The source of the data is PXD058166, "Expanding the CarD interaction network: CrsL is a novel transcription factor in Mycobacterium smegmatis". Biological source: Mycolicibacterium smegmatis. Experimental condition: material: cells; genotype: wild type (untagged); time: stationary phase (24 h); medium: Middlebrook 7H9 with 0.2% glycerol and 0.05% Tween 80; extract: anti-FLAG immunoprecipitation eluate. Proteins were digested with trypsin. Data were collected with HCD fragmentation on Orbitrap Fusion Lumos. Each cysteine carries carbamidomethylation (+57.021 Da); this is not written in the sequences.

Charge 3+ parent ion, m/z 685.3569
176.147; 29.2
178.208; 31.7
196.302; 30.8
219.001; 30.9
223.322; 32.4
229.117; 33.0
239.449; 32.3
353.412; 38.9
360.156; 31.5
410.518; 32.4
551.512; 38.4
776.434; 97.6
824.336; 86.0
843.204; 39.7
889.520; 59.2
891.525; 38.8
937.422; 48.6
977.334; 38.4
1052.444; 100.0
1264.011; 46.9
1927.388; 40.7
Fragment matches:
824.336  y6
937.422  y7
1052.444  y8
776.434  b8
889.520  b9
229.117  internal ID
Sequence: LHNAVALGLIDIDEFEER [0.90]
PTMs: none; Chemical formula: C91H144N24O30; Error: +0.4 ppm; Bonds covered: 5 of 17; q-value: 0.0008; Source protein: DUF1707 domain-containing protein (MSMEG_2585, A0QVI4); Residues the ladder does not order: L1-G8, D13-R18